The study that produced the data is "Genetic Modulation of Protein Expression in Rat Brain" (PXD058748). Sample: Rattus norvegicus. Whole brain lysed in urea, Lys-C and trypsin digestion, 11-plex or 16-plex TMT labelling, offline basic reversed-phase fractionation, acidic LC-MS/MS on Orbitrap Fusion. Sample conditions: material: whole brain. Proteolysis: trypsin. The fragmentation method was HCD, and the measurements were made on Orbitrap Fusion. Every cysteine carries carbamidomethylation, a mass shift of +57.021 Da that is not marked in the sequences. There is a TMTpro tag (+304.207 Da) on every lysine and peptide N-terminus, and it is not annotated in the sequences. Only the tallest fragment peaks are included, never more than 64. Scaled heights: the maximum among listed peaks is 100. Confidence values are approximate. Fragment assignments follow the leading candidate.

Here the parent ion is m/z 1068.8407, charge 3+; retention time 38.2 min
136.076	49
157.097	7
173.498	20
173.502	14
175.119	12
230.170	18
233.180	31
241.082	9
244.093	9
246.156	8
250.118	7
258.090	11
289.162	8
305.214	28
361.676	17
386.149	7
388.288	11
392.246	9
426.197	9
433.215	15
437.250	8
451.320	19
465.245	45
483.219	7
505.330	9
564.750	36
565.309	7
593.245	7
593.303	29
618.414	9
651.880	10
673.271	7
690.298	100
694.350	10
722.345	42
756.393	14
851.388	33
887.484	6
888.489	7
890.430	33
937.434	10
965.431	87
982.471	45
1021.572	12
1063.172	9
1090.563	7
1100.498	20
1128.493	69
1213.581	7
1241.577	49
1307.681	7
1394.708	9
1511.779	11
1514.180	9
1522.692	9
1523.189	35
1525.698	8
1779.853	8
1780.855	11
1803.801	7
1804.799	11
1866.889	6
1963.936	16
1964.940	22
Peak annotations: 175.119 = y_1 +R | 289.162 = y_3 +GG | 433.215 = y_5 +GS | 593.245 = y_6 +C | 690.298 = y_7 +P | 1307.681 = y_10 +GQK | 1394.708 = y_11 +S | 1779.853 = y_14 +PCQ | 890.430 = y_14(2+) | 1866.889 = y_15 +S | 1963.936 = y_16 +P | 982.471 = y_16(2+) | 465.245 = b_1 +C | 593.303 = b_2 +Q | 722.345 = b_3 +E | 851.388 = b_4 +E | 965.431 = b_5 +N | 1128.493 = b_6 +Y | 1241.577 = b_7 +L | 673.271 = y_7-NH3 | 437.250 = a_1 | 565.309 = a_2 | 694.350 = a_3 | 937.434 = a_5 | 1100.498 = a_6 | 1213.581 = a_7 | 1063.172 = precursor-NH3(3+) | 244.093 = int. EN | 258.090 = int. PC | 386.149 = int. PCQ | 136.076 = imm Y | 305.214 = whole tag | 1780.855 = y_14 13C | 1964.940 = y_16 13C
Best match: CQEENYLPSPCQSGQKPCGSGGR
Confidence: 0.99
Next best: none in contention
Modified residues: only the fixed ones
Theoretical neutral mass: 3203.5043 Da
Share of listed intensity explained: 68%
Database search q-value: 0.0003